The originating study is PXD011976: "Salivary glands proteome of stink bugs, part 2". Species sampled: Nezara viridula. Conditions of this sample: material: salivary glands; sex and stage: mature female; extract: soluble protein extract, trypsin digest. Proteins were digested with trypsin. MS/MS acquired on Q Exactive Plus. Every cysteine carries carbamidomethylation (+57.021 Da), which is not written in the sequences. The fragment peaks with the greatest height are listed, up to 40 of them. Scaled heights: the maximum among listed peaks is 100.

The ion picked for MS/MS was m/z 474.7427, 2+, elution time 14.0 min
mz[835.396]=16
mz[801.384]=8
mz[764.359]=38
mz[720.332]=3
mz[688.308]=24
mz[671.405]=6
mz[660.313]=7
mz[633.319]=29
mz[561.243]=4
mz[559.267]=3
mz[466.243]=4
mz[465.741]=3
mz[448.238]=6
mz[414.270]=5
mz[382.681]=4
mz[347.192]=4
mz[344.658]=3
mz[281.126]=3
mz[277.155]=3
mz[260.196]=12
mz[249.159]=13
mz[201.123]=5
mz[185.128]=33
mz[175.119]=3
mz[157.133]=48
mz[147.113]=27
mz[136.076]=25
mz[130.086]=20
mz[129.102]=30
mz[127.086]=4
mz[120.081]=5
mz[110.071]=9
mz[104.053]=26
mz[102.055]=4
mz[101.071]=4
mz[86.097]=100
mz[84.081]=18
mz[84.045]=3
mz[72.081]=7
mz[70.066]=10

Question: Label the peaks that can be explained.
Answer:
immonium E-H2O 84.045
immonium K-NH3 84.081
immonium L/I 86.097
immonium Q 101.071
immonium E 102.055
immonium M 104.053
y1-H2O 129.102
y1-NH3 130.086
y1 147.113
a2 157.133
b2 185.128
y3 347.192
y7++ 382.681
y4 448.238
parent-H2O++ 465.741
parent-H2O++ M+1 466.243
y5-NH3 559.267
y6 633.319
y7 764.359
y8 835.396

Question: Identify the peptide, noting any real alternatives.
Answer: {"LAMGQTAEK": "firm"}

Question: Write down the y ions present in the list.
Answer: y1, y3, y4, y6, y7 and y8.

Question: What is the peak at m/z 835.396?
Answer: The signal at m/z 835.396 corresponds to y8, namely the last 8 residues (AMGQTAEK), charge 1+.